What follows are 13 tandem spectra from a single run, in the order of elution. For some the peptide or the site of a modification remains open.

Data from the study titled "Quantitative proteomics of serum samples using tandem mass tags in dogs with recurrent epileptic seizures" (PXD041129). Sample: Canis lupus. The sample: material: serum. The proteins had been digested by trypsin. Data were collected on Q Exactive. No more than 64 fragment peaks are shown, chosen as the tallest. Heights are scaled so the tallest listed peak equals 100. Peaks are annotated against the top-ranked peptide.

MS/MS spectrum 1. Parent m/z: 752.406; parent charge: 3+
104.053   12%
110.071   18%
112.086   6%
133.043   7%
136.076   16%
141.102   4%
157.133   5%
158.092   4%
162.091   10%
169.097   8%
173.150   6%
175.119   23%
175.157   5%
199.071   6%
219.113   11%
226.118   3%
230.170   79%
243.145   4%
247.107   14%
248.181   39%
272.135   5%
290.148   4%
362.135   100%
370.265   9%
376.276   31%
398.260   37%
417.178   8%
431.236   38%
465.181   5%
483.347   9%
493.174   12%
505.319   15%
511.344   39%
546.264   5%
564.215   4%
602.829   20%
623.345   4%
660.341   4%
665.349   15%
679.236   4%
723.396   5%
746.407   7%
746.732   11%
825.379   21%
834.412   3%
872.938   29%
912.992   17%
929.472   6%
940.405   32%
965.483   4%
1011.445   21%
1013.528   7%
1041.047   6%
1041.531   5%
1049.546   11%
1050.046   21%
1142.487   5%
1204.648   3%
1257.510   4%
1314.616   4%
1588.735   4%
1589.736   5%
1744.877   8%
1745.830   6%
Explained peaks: 112.086 Imm-R-NH3, 158.092 y1-NH3, 175.119 y1, 226.118 PAG internal, 230.170 tag ion, 272.135 y2-NH3, 370.265 a2, 398.260 b2, 431.236 y4, 483.347 a3, 511.344 b3, 546.264 y5, 602.829 y9++, 660.341 y10++, 746.407 parent-H2O+++, 746.732 parent-NH3+++, 872.938 y15++, 912.992 b14++, 929.472 y16++, 1041.047 b17++, 1204.648 y9, 1744.877 y15
Putative IDs: {"[+229.1629]-PALPAGAEDTAK[+229.1629]EDAANR": "probable"}
Calculated mass: 2254.1959 Da
Explained intensity: 41%
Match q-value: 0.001
Species: Canis lupus

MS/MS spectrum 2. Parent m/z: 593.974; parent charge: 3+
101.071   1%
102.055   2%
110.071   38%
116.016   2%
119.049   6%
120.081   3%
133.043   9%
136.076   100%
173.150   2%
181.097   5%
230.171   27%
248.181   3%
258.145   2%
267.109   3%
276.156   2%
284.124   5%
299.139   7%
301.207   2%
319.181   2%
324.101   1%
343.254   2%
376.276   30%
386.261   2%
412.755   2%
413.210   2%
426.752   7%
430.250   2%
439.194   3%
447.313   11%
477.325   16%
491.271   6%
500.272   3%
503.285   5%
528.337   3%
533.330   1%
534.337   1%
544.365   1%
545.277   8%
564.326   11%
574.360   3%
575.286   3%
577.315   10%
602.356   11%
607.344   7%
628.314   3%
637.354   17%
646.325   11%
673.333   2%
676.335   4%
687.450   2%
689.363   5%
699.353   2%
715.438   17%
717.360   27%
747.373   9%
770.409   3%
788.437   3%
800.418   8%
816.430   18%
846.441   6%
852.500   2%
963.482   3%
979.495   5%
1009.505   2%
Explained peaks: 102.055 Imm-E, 133.043 Imm-C(cam), 136.076 Imm-Y, 230.171 tag ion, 376.276 y1, 447.313 y2, 575.286 b3, 607.344 y3, 676.335 b4, 747.373 b5, 770.409 y4, 846.441 b6, 1009.505 b7
Putative IDs: {"[+229.1629]-TEDTAVYYC[+57.0215]AK[+229.1629] at M+1": "confident"}
Calculated mass: 1777.8962 Da
Explained intensity: 41%
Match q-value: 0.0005

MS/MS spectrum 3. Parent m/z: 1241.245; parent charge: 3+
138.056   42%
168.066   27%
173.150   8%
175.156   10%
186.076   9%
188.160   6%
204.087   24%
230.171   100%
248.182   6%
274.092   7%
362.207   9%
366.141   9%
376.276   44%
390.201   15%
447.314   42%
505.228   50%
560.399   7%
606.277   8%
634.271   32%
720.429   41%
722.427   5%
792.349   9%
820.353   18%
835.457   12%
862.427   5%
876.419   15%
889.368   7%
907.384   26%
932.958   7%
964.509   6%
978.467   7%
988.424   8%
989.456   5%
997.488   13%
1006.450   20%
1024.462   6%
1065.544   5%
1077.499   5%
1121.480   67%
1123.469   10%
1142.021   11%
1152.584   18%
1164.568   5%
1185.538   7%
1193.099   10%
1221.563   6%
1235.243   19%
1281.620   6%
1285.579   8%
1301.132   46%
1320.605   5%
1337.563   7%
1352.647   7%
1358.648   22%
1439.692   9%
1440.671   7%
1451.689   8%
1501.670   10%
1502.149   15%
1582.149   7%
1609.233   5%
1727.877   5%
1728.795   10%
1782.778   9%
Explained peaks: 230.171 tag ion, 362.207 a1, 376.276 y1, 390.201 b1, 447.314 y2, 505.228 b2, 560.399 y3, 606.277 a3, 634.271 b3, 720.429 y4, 820.353 b4, 835.457 y5, 876.419 b11++, 889.368 b5-H2O, 907.384 b5, 932.958 b12++, 964.509 y6, 997.488 b13++, 1006.450 b6, 1065.544 y7, 1077.499 b14++, 1121.480 b7, 1142.021 b15++, 1152.584 y8, 1164.568 y16++, 1185.538 b16++, 1193.099 y17++, 1235.243 parent-H2O+++, 1281.620 y9, 1285.579 b18++, 1301.132 y19++, 1337.563 b9, 1352.647 y10, 1358.648 y20++, 1439.692 y11, 1451.689 y22++, 1501.670 b22++, 1609.233 y24++
Putative IDs: {"[+229.1629]-C[+57.0215]DEWSVN[+0.9840]SEGK[+229.1629]IEC[+57.0215]ESAESTEDC[+57.0215]IAK[+229.1629]": "confident"}
Calculated mass: 3720.7050 Da
Explained intensity: 74%
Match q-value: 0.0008

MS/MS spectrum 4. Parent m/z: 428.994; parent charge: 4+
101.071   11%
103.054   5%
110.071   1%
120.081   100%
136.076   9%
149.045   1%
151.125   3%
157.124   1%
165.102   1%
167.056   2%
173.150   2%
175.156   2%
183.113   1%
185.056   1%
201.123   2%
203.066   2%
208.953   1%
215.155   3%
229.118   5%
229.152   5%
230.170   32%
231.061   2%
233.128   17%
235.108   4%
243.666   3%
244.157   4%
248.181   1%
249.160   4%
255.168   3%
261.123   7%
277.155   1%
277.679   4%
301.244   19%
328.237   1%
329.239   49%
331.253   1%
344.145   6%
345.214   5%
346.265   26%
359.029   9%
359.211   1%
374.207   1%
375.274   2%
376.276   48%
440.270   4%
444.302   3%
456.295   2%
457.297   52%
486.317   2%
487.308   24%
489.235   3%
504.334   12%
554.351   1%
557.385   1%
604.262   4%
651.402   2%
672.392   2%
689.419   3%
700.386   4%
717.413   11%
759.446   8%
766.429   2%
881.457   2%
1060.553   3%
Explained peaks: 101.071 Imm-Q, 120.081 Imm-F, 136.076 Imm-Y, 201.123 LD-CO internal, 203.066 DD-CO internal, 229.118 LD internal, 230.170 tag ion, 231.061 DD internal, 233.128 PY-CO internal, 244.157 y2-NH3++, 249.160 YL-CO internal, 261.123 PY internal, 277.155 YL internal, 301.244 a1, 329.239 b1, 344.145 LDD internal, 374.207 PYL internal, 376.276 y1, 440.270 b2-NH3, 457.297 b2, 487.308 y2-NH3, 489.235 PYLD internal, 504.334 y2, 554.351 b3, 604.262 PYLDD internal, 651.402 y3, 689.419 a4, 700.386 b4-NH3, 717.413 b4, 766.429 y4, 881.457 y5, 1060.553 b7
Putative IDs: {"[+229.1629]-VQPYLDDFQK[+229.1629] at M+2": "confident"}
Calculated mass: 1709.9394 Da
Explained intensity: 80%
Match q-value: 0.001
Species: Canis lupus

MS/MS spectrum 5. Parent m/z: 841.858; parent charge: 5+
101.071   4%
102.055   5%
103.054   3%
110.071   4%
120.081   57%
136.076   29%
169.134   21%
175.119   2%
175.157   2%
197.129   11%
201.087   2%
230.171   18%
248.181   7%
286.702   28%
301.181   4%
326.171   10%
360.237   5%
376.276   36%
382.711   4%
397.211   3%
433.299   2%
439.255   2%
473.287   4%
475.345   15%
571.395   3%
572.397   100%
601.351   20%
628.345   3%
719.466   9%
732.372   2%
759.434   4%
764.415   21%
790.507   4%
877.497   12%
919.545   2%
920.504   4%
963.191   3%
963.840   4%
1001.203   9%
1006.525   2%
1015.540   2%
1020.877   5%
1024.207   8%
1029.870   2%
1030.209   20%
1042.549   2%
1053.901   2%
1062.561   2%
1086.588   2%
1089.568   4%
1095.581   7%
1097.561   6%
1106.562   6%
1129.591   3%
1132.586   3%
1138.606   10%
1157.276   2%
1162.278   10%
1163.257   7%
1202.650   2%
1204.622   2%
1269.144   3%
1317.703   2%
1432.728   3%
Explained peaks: 101.071 Imm-Q, 102.055 Imm-E, 120.081 Imm-F, 136.076 Imm-Y, 169.134 PV-CO internal, 197.129 PV internal, 201.087 EA internal, 230.171 tag ion, 286.702 y3++, 326.171 LPD internal, 360.237 y4++, 376.276 y1, 397.211 PVEA internal, 439.255 LPDL internal, 473.287 b3, 475.345 y2, 572.397 y3, 601.351 b4, 719.466 y4, 759.434 b14+++, 764.415 b5, 790.507 y5, 877.497 b6, 919.545 y6, 963.191 b20+++, 1001.203 b21+++, 1030.209 b22+++, 1062.561 b23+++, 1089.568 b8, 1095.581 b24+++, 1138.606 b25+++, 1162.278 b26+++, 1202.650 b9, 1317.703 b10, 1432.728 b11
Putative IDs: {"[+229.1629]-GSVQYLPDLDDEK[+229.1629]K[+229.1629]PEGAQENSPVEAFPVK[+229.1629] at M+2": "likely", "[+229.1629]-GSVQYLPDLDDEK[+229.1629]K[+229.1629]PEGAQEN[+0.9840]SPVEAFPVK[+229.1629] at M+1": "unlikely", "[+229.1629]-GSVQYLPDLDDEK[+229.1629]K[+229.1629]PEGAQ[+0.9840]ENSPVEAFPVK[+229.1629] at M+1": "unlikely"}
Species: Canis lupus

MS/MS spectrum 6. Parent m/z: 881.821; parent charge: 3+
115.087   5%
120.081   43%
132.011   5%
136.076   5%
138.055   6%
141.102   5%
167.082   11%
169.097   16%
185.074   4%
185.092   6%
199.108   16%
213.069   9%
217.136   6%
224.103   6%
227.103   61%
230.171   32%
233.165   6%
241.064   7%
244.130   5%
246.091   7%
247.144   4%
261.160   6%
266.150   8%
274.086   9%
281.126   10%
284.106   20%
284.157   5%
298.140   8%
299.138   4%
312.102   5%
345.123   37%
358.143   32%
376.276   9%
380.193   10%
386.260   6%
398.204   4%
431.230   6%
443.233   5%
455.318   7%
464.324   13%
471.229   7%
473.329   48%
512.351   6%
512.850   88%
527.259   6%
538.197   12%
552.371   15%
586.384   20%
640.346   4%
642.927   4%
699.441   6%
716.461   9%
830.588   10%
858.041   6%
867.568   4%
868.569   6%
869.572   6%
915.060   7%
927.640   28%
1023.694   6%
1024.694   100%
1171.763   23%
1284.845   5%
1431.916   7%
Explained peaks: 120.081 Imm-F, 141.102 AP-CO internal, 169.097 AP internal, 185.092 P[+15.9949]A internal, 199.108 PE-CO internal, 227.103 PE internal, 230.171 tag ion, 233.165 FI-CO internal, 246.091 a2, 247.144 VF internal, 261.160 FI internal, 274.086 b2, 298.140 APE internal, 299.138 GGPS internal, 345.123 b3, 358.143 PEM internal, 376.276 y1, 431.230 PSVF internal, 455.318 y2-H2O, 464.324 y4++, 471.229 PEML internal, 473.329 y2, 512.850 y5++, 552.371 PPK[+229.1629] internal, 586.384 y6++, 642.927 y7++, 699.441 FPPK[+229.1629] internal, 716.461 y8++, 830.588 y3, 858.041 y11++, 915.060 y13++, 927.640 y4, 1024.694 y5, 1171.763 y6, 1284.845 y7, 1431.916 y8
Putative IDs: {"C[+57.0215]P[+15.9949]APEMLGGPSVFIFPPK[+229.1629]PK[+229.1629]": "likely", "C[+57.0215]PAPEM[+15.9949]LGGPSVFIFPPK[+229.1629]PK[+229.1629]": "unlikely"}

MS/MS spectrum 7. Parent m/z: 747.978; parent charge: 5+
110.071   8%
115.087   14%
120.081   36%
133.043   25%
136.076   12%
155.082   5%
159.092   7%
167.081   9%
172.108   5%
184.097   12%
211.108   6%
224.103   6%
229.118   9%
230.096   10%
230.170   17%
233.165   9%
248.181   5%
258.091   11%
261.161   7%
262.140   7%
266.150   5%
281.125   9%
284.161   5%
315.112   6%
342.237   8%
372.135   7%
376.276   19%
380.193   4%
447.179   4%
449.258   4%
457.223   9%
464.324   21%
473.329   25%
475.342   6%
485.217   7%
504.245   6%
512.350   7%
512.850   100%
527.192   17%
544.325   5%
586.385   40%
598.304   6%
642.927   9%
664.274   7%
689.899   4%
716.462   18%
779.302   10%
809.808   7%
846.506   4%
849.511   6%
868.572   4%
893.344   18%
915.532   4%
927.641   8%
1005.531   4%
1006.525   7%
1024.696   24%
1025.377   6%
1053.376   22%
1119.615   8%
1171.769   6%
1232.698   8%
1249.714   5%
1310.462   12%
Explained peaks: 120.081 Imm-F, 133.043 Imm-C(cam), 155.082 PG internal, 230.096 C[+57.0215]P-CO internal, 230.170 tag ion, 233.165 FI-CO internal, 258.091 C[+57.0215]P internal, 261.161 FI internal, 266.150 PSV-H2O internal, 284.161 PSV internal, 315.112 C[+57.0215]PG internal, 342.237 y5+++, 372.135 NC[+57.0215]P internal, 376.276 y1, 464.324 y4++, 473.329 y2, 485.217 PGC[+57.0215]GL internal, 504.245 b2, 512.850 y5++, 586.385 y6++, 598.304 PGC[+57.0215]GLL internal, 642.927 y7++, 664.274 b3, 716.462 y8++, 779.302 b4, 893.344 b5, 927.641 y4, 1024.696 y5, 1025.377 a6, 1053.376 b6, 1171.769 y6, 1310.462 b8
Putative IDs: {"[+229.1629]-C[+57.0215]NC[+57.0215]N[+0.9840]NC[+57.0215]PC[+57.0215]PGC[+57.0215]GLLGGPSVFIFPPK[+229.1629]PK[+229.1629]": "probable", "[+229.1629]-C[+57.0215]NC[+57.0215]NN[+0.9840]C[+57.0215]PC[+57.0215]PGC[+57.0215]GLLGGPSVFIFPPK[+229.1629]PK[+229.1629]": "unlikely"}
Calculated mass: 3734.8472 Da
Explained intensity: 70%
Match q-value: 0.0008

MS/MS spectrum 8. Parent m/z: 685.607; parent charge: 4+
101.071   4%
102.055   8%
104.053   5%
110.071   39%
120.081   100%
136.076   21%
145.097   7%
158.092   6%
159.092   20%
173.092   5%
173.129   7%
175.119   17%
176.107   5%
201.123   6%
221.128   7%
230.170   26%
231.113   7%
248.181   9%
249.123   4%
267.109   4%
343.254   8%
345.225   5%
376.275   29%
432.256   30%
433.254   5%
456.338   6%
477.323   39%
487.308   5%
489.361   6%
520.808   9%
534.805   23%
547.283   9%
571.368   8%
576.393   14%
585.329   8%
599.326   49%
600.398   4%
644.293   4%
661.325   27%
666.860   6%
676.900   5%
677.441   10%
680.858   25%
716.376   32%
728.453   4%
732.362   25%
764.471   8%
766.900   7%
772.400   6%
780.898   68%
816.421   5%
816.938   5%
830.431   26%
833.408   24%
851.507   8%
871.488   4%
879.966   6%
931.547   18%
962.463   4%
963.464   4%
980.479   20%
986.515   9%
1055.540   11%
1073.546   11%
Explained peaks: 102.055 Imm-E, 110.071 Imm-H, 120.081 Imm-F, 136.076 Imm-Y, 145.097 TA-CO internal, 158.092 y1-NH3, 173.092 TA internal, 173.129 IS-CO internal, 175.119 y1, 201.123 IS internal, 221.128 FT-CO internal, 230.170 tag ion, 231.113 FT-H2O internal, 249.123 FT internal, 267.109 HE internal, 345.225 y3, 432.256 y4, 487.308 b3, 534.805 b8++, 547.283 y5, 599.326 b9++, 600.398 b4, 644.293 y6-NH3, 661.325 y6, 680.858 b10++, 716.376 b11++, 732.362 y7, 780.898 b12++, 830.431 b13++, 833.408 y8, 879.966 b14++, 931.547 b7, 962.463 y9-H2O, 963.464 y9-H2O 13C, 980.479 y9
Putative IDs: {"[+229.1629]-SLGISPFHEYAEVVFTANDSGLR at M+1": "confident"}
Calculated mass: 2737.3914 Da
Explained intensity: 71%
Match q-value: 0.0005
Species: Canis lupus

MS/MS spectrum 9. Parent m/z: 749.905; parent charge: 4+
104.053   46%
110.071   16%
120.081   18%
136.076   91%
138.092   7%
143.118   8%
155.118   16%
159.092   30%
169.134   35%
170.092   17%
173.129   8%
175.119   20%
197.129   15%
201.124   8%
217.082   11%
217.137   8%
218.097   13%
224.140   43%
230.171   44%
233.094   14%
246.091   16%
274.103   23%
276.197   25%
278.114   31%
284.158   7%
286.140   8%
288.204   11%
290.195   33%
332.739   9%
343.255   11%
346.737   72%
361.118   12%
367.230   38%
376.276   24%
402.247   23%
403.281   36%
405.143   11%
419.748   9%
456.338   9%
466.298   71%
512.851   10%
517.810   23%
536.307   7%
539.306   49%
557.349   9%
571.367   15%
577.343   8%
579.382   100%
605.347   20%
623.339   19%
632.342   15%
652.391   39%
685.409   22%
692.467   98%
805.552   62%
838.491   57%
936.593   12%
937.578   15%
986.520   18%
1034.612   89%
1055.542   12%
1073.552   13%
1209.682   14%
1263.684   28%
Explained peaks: 104.053 Imm-M, 110.071 Imm-H, 136.076 Imm-Y, 169.134 PV-CO internal, 175.119 y1, 197.129 PV internal, 217.082 TD internal, 218.097 NM-CO internal, 230.171 tag ion, 233.094 MT internal, 246.091 NM internal, 274.103 TDG internal, 278.114 YN internal, 284.158 PVS internal, 286.140 DGL internal, 288.204 y2, 290.195 b3++, 346.737 b4++, 361.118 MGGD internal, 367.230 b1, 402.247 y3, 403.281 b5++, 405.143 MTDG internal, 419.748 y7++, 466.298 b2, 517.810 y9++, 539.306 y4, 579.382 b3, 605.347 b9++, 623.339 y12-H2O++, 632.342 y12++, 652.391 y5, 692.467 b4, 805.552 b5, 838.491 y7, 936.593 b6, 1034.612 y9, 1209.682 b9, 1263.684 y12
Putative IDs: {"[+229.1629]-HVIILMTDGLYNMGGDPVSVIHNIR at M+3": "probable"}
Calculated mass: 2992.5830 Da
Explained intensity: 78%
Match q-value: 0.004
Species: Canis lupus

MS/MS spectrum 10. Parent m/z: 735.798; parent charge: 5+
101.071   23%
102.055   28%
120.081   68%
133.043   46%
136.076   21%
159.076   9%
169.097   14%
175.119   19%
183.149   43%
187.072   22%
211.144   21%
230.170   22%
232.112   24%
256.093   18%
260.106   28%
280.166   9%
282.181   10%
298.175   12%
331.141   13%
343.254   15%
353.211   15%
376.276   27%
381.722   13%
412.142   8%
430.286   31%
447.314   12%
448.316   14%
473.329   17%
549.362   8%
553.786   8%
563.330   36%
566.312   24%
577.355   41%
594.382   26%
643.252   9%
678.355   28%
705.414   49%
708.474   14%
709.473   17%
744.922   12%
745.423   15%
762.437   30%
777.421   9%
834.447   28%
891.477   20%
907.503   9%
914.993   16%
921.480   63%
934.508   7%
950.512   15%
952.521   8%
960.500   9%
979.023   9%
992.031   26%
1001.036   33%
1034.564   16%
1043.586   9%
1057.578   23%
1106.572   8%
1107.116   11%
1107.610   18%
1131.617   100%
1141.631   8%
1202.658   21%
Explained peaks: 101.071 Imm-Q, 102.055 Imm-E, 120.081 Imm-F, 133.043 Imm-C(cam), 159.076 SA internal, 169.097 AP internal, 175.119 y1, 183.149 PL-CO internal, 187.072 GE internal, 211.144 PL internal, 230.170 tag ion, 232.112 VC[+57.0215]-CO internal, 260.106 VC[+57.0215] internal, 280.166 PLS-H2O internal, 282.181 APL internal, 298.175 PLS internal, 331.141 C[+57.0215]VA internal, 343.254 b1, 430.286 b2, 549.362 a3, 563.330 y4, 566.312 y10++, 577.355 b3, 678.355 y5, 705.414 b4, 744.922 b12++, 745.423 b12++ 13C, 762.437 b5, 777.421 y6, 834.447 y7, 891.477 b6, 914.993 b16++, 921.480 y8, 950.512 b17++, 960.500 b7-H2O, 992.031 b18-H2O++, 1001.036 b18++, 1034.564 y9, 1057.578 b19++, 1106.572 b9, 1107.116 b20++, 1107.610 b20++ 13C, 1131.617 y10, 1202.658 y11
Putative IDs: {"[+229.1629]-LSFQGESAGLLRPGADATLVC[+57.0215]VAPLSGVDFQLR at M+1": "confident"}
Calculated mass: 3672.9501 Da
Explained intensity: 81%
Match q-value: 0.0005
Species: Canis lupus

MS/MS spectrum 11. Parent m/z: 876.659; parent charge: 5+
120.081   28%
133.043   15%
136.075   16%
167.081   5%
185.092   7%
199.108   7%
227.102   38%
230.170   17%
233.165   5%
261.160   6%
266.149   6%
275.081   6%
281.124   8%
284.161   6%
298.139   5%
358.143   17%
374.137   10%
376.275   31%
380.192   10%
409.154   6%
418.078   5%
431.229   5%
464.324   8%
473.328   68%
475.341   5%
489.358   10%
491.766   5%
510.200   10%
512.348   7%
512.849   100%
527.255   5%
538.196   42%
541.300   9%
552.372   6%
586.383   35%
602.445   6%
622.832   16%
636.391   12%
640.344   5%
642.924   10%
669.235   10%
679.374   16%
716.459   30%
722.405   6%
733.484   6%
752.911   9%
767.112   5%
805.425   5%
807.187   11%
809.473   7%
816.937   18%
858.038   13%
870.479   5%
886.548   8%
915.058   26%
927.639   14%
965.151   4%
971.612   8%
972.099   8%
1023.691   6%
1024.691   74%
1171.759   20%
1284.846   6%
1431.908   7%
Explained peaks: 120.081 Imm-F, 133.043 Imm-C(cam), 136.075 Imm-Y, 230.170 tag ion, 376.275 y1, 431.229 PAVY internal, 473.328 y2, 491.766 b7++, 541.300 b8++, 622.832 b9++, 636.391 y3, 679.374 b10++, 752.911 b11++, 816.937 b12++
Putative IDs: {"[+229.1629]-RNDAQPAVYLFQPSPDQLHTGSASVVC[+57.0215]LLNSFYPK[+229.1629] at M+1": "likely", "[+229.1629]-RNDAQPAVYLFQPSPDQLHTGSASVVC[+57.0215]LLN[+0.9840]SFYPK[+229.1629]": "unlikely"}
Species: Canis lupus

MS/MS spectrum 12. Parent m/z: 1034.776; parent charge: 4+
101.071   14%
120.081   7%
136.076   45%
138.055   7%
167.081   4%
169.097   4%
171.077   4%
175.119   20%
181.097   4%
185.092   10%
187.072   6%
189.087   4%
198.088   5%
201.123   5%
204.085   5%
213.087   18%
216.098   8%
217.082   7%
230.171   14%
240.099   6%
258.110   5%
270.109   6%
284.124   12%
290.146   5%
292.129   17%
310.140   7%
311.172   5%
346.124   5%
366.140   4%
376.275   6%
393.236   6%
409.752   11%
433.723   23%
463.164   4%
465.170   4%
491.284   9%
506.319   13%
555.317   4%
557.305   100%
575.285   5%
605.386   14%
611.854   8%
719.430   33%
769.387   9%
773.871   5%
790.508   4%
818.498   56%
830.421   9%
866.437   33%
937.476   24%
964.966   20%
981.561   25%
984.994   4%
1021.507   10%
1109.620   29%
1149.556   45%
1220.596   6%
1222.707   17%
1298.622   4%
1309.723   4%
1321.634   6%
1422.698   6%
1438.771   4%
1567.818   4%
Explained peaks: 101.071 Imm-Q, 136.076 Imm-Y, 169.097 AP internal, 171.077 ST-H2O internal, 175.119 y1, 185.092 PD-CO internal, 187.072 EG internal, 189.087 ST internal, 198.088 QS-H2O internal, 201.123 IS internal, 213.087 PD internal, 216.098 QS internal, 217.082 SE internal, 230.171 tag ion, 240.099 EQ-H2O internal, 258.110 EQ internal, 284.124 APD internal, 290.146 y2, 292.129 YQ internal, 310.140 PPD internal, 346.124 SEE internal, 393.236 b1, 433.723 y8++, 506.319 b2, 557.305 y5, 575.285 y11++, 605.386 b3, 719.430 b4, 769.387 y7, 790.508 a5, 818.498 b5, 866.437 y8, 937.476 y9, 981.561 b6, 1109.620 b7, 1149.556 y11, 1220.596 y12, 1222.707 b8, 1321.634 y13, 1422.698 y14, 1438.771 b10, 1567.818 b11
Putative IDs: {"[+229.1629]-YIVNVYQISEEGEQSLILSTSQTTAPDAPPDPAVDR at M+3": "probable"}
Calculated mass: 4132.0691 Da
Explained intensity: 82%
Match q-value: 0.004
Species: Canis lupus

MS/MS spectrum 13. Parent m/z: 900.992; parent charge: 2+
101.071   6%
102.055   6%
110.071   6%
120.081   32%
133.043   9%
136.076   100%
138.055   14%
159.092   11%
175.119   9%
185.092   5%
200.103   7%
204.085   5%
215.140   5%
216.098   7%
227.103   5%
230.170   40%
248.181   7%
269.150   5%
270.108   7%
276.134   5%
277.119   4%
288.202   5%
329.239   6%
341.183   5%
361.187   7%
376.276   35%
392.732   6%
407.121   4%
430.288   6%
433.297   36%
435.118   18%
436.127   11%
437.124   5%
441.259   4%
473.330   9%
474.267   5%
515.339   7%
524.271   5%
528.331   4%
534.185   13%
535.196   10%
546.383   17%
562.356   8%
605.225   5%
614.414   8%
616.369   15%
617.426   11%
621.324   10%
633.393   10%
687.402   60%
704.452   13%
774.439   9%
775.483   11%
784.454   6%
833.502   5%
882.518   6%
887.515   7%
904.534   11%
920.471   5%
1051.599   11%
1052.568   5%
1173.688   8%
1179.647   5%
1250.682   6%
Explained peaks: 102.055 Imm-E, 120.081 Imm-F, 159.092 Imm-W, 230.170 tag ion, 329.239 b1, 430.288 b2, 616.369 b3, 687.402 b4, 784.454 b5, 920.471 y8
Putative IDs: {"[+229.1629]-VTWAPPPSIELTNF": "likely"}